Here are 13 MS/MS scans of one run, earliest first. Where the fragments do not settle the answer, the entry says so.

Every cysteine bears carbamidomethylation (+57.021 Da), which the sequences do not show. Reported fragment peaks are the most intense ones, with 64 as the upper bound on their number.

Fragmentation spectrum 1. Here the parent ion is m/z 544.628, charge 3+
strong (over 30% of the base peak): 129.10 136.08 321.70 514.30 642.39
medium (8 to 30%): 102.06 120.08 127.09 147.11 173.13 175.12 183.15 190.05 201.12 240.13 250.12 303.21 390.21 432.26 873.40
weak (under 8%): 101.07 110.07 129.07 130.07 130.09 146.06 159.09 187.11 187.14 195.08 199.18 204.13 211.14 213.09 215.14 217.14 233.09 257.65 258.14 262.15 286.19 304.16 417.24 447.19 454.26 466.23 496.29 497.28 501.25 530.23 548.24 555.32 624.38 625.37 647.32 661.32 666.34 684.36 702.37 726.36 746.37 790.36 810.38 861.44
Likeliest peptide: (ac)-M(ox)EKTLETVPLERK
Confidence: confident
Modifications: acetylation on the N-terminus and oxidation on M1 | Calculated mass: 1630.8600 Da | Bonds covered: 9 of 12 | Order not shown by the fragments: E2-K3, T7-V8, P9-L10
Annotated peaks:
102.06  Imm-E
129.10  y1-H2O
130.09  y1-NH3
147.11  y1
190.05  b1
286.19  y2-NH3
303.21  y2
321.70  y5++
432.26  y3
447.19  b3
496.29  int PLER
530.23  b4-H2O
548.24  b4
624.38  y5-H2O
625.37  y5-NH3
642.39  y5
661.32  b5
790.36  b6
873.40  b7-H2O

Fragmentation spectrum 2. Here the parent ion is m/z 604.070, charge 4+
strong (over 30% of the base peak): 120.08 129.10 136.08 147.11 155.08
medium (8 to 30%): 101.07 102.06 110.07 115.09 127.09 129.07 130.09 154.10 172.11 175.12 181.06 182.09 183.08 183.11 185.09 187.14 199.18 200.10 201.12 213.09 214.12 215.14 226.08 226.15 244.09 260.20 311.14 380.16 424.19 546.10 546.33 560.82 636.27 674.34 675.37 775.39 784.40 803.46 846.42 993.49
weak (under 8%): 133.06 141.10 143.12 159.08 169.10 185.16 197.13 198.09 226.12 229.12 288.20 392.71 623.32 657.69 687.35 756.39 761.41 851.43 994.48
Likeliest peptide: QAQNPDQGPKLDLGFKEGQTIK at M+1
Confidence: fairly confident
Modifications: none | Calculated mass: 2411.2445 Da | Bonds covered: 8 of 21 | Order not shown by the fragments: Q1-A2, Q3-N4, P5-D12, L13-F15, G18-T20
Annotated peaks:
101.07  a1
102.06  Imm-E
120.08  Imm-F
129.10  y1-H2O
130.09  y1-NH3
147.11  y1
172.11  a2
182.09  b2-H2O
183.08  b2-NH3
200.10  b2
260.20  y2
311.14  b3-NH3
424.19  b4-H2O
546.33  y5
560.82  y10++
623.32  int PDQGPK
636.27  b6-H2O
657.69  y18+++
675.37  y6
803.46  y7

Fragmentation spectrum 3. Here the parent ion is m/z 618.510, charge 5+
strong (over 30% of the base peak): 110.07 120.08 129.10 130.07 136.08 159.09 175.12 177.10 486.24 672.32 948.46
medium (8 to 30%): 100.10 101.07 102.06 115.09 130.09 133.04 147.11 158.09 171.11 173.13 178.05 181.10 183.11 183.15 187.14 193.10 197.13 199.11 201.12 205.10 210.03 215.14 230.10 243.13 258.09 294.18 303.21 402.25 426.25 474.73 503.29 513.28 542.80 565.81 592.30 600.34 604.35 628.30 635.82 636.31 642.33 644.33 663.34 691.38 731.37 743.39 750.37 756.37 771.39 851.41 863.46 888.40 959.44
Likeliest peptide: RNSQWVPTLPNSSHHLDAVPCSTTINR at M+1
Confidence: fairly confident
Modifications: only the fixed ones | Calculated mass: 3086.5104 Da | Bonds covered: 10 of 26 | Order not shown by the fragments: R1-Q4, P7-V19, I25-N26
Annotated peaks:
101.07  Imm-Q
110.07  Imm-H
133.04  Imm-C(cam)
158.09  y1-NH3
159.09  Imm-W
175.12  y1
402.25  y3
474.73  y8++
486.24  b4
503.29  y4
604.35  y5
644.33  a5
672.32  b5
691.38  y6
743.39  a6
771.39  b6
851.41  y7
948.46  y8

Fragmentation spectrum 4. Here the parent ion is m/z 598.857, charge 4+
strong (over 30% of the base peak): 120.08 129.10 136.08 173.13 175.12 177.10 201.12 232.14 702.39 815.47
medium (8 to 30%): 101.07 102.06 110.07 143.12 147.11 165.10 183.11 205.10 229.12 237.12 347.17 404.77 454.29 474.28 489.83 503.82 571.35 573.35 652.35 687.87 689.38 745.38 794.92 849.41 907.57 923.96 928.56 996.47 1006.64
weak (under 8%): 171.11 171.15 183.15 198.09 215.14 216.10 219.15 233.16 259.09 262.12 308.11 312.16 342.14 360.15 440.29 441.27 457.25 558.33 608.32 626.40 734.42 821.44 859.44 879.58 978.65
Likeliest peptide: IKDRLPLAVVGSNTIIEVNGKR
Confidence: fairly confident
Modifications: none | Calculated mass: 2391.3962 Da | Bonds covered: 9 of 21 | Order not shown by the fragments: I1-L5, P6-A8, V10-T14, N19-K21
Annotated peaks:
102.06  Imm-E
175.12  y1
360.15  int GSNT
454.29  b8++
457.25  y4-NH3
474.28  y4
503.82  b9++
573.35  y5
626.40  b5
702.39  y6
734.42  y14-H2O++
815.47  y7
879.58  a8
907.57  b8
928.56  y8
978.65  a9
1006.64  b9

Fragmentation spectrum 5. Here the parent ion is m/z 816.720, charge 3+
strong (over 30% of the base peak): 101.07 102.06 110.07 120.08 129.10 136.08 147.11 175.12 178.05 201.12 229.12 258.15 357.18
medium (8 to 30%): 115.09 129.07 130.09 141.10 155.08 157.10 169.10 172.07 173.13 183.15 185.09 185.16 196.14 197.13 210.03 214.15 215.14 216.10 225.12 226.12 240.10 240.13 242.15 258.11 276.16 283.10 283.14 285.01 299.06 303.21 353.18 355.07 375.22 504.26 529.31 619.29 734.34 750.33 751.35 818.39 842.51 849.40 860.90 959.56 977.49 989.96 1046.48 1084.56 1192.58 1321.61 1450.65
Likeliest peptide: VEQLGAEGN(deam)VEESQKVMDEVEK
Confidence: fairly confident
Modifications: deamidation on N9 | Calculated mass: 2447.1374 Da | Bonds covered: 14 of 21 | Order not shown by the fragments: V1-E2, G5-V10, S13-Q14
Annotated peaks:
101.07  Imm-Q
102.06  Imm-E
129.10  y1-H2O
130.09  y1-NH3
147.11  y1
201.12  a2
229.12  b2
242.15  int LGA
258.15  y2-H2O
276.16  y2
357.18  b3
375.22  y3
504.26  y4
619.29  y5
750.33  y6
849.40  y7
977.49  y8
989.96  y18++
1046.48  y19++
1192.58  y10
1321.61  y11
1450.65  y12

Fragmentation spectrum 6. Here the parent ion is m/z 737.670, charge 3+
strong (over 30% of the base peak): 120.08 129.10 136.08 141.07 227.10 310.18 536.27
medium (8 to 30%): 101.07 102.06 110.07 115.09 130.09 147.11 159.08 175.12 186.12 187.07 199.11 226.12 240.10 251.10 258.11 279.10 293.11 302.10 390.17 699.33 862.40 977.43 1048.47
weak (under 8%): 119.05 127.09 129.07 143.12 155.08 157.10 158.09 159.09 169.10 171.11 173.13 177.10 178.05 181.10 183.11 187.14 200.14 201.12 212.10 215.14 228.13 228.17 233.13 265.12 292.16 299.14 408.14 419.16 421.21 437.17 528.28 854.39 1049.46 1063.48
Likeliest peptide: ADDYEQVKNVADYYPEYK at M+1
Confidence: fairly confident
Modifications: none | Calculated mass: 2208.9851 Da | Bonds covered: 10 of 17 | Order not shown by the fragments: A1-D2, Y4-N9, P15-E16
Annotated peaks:
101.07  Imm-Q
102.06  Imm-E
129.10  y1-H2O
130.09  y1-NH3
136.08  Imm-Y
143.12  int VA-CO
147.11  y1
159.08  a2
171.11  int VA
187.07  b2
199.11  int PE-CO
200.14  int QV-CO
227.10  int PE
228.13  int QV
228.17  int VK
240.10  int EQ-H2O
251.10  int DY-CO
258.11  int EQ
265.12  int YE-CO
279.10  int DY
292.16  y2-H2O
293.11  int YE
302.10  b3
310.18  y2
390.17  int YPE
421.21  y3-H2O
536.27  y4
699.33  y5
862.40  y6
977.43  y7
1048.47  y8
1063.48  b9

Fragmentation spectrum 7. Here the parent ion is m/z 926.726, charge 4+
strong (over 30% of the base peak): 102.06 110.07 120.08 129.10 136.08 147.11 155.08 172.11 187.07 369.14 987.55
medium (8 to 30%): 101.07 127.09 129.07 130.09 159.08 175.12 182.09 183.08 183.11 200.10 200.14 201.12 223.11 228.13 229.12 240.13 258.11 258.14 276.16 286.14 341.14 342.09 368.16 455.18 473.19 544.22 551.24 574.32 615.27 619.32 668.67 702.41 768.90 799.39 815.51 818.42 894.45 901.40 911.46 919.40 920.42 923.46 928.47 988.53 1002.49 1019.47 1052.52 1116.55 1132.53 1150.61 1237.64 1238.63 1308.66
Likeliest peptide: QAGEVTFADAHRPKLNEGVVEFASYGDLKNAIEK
Confidence: fairly confident
Modifications: none | Calculated mass: 3702.8642 Da | Bonds covered: 8 of 33 | Order not shown by the fragments: Q1-A2, G3-A23, G26-L28, N30-I32
Annotated peaks:
101.07  a1
102.06  Imm-E
110.07  Imm-H
120.08  Imm-F
129.07  int AG
129.10  y1-H2O
130.09  y1-NH3
136.08  Imm-Y
147.11  y1
159.08  int AS
172.11  a2
182.09  b2-H2O
183.08  b2-NH3
183.11  int VT-H2O
187.07  int GE
200.10  b2
200.14  int LN-CO
201.12  int VT
228.13  int LN
229.12  int EV
258.11  int AGE
258.14  y2-H2O
276.16  y2
286.14  int GEV
368.16  b4-H2O
369.14  b4-NH3
574.32  y5
619.32  y11++
702.41  y6
901.40  b9-H2O
987.55  y9
1002.49  b19-NH3++
1116.55  b21-NH3++
1150.61  y10
1237.64  y11

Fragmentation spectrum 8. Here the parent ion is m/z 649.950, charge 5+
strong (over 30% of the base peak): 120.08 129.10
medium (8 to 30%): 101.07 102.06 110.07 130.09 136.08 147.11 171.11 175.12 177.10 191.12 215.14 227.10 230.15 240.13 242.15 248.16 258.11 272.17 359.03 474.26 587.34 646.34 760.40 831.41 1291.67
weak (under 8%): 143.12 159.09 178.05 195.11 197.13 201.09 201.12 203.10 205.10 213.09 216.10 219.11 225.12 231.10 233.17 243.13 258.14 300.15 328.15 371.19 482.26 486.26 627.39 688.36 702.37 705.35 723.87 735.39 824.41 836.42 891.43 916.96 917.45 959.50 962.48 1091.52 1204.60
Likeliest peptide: KEIQKLETELQEATKEFQIKEDIPETK
Confidence: fairly confident
Modifications: none | Calculated mass: 3244.7079 Da | Bonds covered: 10 of 26 | Order not shown by the fragments: K1-E2, I3-K5, L6-E12, A13-I19, P24-E25
Annotated peaks:
101.07  Imm-Q
102.06  Imm-E
120.08  Imm-F
129.10  y1-H2O
130.09  y1-NH3
147.11  y1
230.15  a2
240.13  b2-H2O
248.16  y2
258.14  b2
328.15  int PET
371.19  int EIQ
474.26  y4
482.26  b4-NH3
587.34  y5
627.39  b5
646.34  p-H2O^5
702.37  y6
735.39  b12++
831.41  y7
959.50  y8

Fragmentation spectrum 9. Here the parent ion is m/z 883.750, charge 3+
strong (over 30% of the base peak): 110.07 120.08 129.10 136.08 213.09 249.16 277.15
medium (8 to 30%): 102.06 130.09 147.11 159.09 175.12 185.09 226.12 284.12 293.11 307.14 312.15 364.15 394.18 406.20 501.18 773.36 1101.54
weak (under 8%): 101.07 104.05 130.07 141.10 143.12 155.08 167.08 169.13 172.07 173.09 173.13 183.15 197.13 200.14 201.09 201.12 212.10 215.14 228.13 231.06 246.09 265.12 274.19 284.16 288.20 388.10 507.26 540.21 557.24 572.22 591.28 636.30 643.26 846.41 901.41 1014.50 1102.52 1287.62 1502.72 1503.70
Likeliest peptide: IYEAPDVMN(deam)LSQWSLQHEISCK
Confidence: leaning
Close rivals: IYEAPDVMNLSQ(deam)WSLQHEISCK [doubtful]
Annotated peaks (best match):
101.07  Imm-Q
102.06  Imm-E
104.05  Imm-M
110.07  Imm-H
129.10  y1-H2O
130.09  y1-NH3
136.08  Imm-Y
147.11  y1
159.09  Imm-W
173.09  int EA-CO
173.13  int LS-CO
185.09  int PD-CO
201.09  int EA
201.12  int LS
213.09  int PD
249.16  a2
265.12  int YE-CO
277.15  b2
284.12  int APD
293.11  int YE
307.14  y2
312.15  int PDV
364.15  int YEA
394.18  y3
406.20  b3
507.26  y4
636.30  y5
773.36  y6
901.41  y7
1014.50  y8
1101.54  y9
1287.62  y10
1502.72  y12

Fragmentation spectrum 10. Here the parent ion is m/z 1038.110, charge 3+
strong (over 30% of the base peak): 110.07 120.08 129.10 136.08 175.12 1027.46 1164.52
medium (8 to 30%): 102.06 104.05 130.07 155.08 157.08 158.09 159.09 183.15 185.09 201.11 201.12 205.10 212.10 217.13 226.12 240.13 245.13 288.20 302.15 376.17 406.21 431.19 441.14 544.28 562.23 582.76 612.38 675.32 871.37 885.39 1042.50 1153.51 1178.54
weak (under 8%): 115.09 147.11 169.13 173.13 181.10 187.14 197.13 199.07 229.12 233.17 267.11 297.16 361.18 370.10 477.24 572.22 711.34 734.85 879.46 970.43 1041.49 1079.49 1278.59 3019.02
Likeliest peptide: MPFGELM(ox)FESSSSCGWVHGVCFSASGSR
Confidence: fairly confident
Modifications: oxidation on M7 | Calculated mass: 3111.2983 Da | Bonds covered: 11 of 27 | Order not shown by the fragments: M1-F3, G4-E5, M7-V17, F22-S23, S25-S27
Annotated peaks:
102.06  Imm-E
104.05  Imm-M
110.07  Imm-H
120.08  Imm-F
158.09  y1-NH3
159.09  Imm-W
175.12  y1
201.11  a2
205.10  int FG
245.13  y2-NH3
302.15  y3-NH3
376.17  b3
406.21  y4
431.19  int PFGE
477.24  y5
562.23  b5
582.76  y11++
675.32  b6
711.34  y7
871.37  y8
970.43  y9
1027.46  y10
1164.52  y11

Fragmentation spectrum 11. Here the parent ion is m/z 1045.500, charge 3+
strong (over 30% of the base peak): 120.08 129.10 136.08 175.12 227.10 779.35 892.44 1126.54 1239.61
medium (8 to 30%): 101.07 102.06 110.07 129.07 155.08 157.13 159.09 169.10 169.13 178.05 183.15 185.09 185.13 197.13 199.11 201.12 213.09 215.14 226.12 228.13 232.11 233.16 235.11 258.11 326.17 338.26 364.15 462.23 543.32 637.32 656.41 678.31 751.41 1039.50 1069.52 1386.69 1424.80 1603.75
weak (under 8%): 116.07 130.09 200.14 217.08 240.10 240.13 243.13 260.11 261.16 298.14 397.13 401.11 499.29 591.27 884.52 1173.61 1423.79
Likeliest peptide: IAKDAKECVQECVSEFISFITSEASER at M+1
Confidence: fairly confident
Modifications: only the fixed ones | Calculated mass: 3132.4744 Da | Bonds covered: 12 of 26 | Order not shown by the fragments: I1-A2, K3-A5, K6-E15, A24-E26
Annotated peaks:
101.07  Imm-Q
102.06  Imm-E
120.08  Imm-F
157.13  a2
175.12  y1
185.13  b2
364.15  int SEF
462.23  y4
499.29  b5
591.27  y5
678.31  y6
779.35  y7
892.44  y8
1039.50  y9
1126.54  y10
1239.61  y11
1386.69  y12

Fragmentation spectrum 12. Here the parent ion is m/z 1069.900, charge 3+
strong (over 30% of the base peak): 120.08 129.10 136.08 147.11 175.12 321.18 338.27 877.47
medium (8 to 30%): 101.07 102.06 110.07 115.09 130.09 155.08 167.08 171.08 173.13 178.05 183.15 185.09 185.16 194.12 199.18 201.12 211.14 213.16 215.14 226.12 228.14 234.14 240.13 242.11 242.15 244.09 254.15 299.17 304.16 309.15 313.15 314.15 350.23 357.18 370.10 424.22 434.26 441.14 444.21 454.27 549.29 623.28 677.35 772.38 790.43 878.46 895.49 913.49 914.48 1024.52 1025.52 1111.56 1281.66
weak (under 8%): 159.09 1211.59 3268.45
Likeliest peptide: LVATSPGSSLPGATSASSLLQGLSFSLQDISSK at M+1
Confidence: fairly confident
Modifications: none | Calculated mass: 3205.6718 Da | Bonds covered: 13 of 32 | Order not shown by the fragments: L1-V2, A3-L10, P11-Q21, G22-L23
Annotated peaks:
101.07  Imm-Q
120.08  Imm-F
129.10  y1-H2O
130.09  y1-NH3
147.11  y1
185.16  a2
213.16  b2
226.12  int PGA
234.14  y2
242.11  int SPG
299.17  int LQG
321.18  y3
357.18  int LQD
434.26  y4
444.21  int SLQD
454.27  b5-H2O
549.29  y5
677.35  y6
790.43  y7
877.47  y8
895.49  b10-H2O
913.49  b10
1024.52  y9
1025.52  y9 13C
1111.56  y10
1281.66  y12

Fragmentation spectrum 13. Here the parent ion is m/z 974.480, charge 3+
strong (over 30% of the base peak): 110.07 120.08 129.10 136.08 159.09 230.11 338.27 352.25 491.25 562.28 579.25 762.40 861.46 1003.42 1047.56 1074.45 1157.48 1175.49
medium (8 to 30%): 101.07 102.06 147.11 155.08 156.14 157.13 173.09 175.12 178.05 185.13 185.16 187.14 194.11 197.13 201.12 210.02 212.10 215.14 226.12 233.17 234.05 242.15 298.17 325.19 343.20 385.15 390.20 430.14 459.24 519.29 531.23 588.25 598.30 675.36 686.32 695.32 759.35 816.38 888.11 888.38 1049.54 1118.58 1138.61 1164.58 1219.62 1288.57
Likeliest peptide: RMQDLDEDATLTQ(deam)LATAWVSLATGGEK
Confidence: fairly confident
Close rivals: RMQDLDEDATLTQLATAWVSLATGGEK at M+1 [doubtful]
Modifications: deamidation on Q13 | Calculated mass: 2920.4124 Da | Bonds covered: 19 of 26 | Order not shown by the fragments: R1-D4, L5-D6, Q13-L14, G24-E26
Annotated peaks (best match):
101.07  Imm-Q
102.06  Imm-E
129.10  y1-H2O
147.11  y1
155.08  int AT-H2O
157.13  int LA-CO
159.09  Imm-W
173.09  int AT
185.13  int LA
187.14  int TL-CO
197.13  int TL-H2O
201.12  int SL
212.10  int ATG-H2O
215.14  int TL
230.11  int ATG
343.20  int LATG
390.20  y4
491.25  y5
531.23  b4
562.28  y6
579.25  b10-H2O++
588.25  b10++
675.36  y7
686.32  b12-H2O++
695.32  b12++
759.35  b6
762.40  y8
816.38  b14++
861.46  y9
888.38  b7
1003.42  b8
1047.56  y10
1074.45  b9
1118.58  y11
1157.48  b10-H2O
1175.49  b10
1219.62  y12
1288.57  b11

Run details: Sample organism: Homo sapiens. Digestion of the proteins employed trypsin. MS2 fragmentation method: HCD.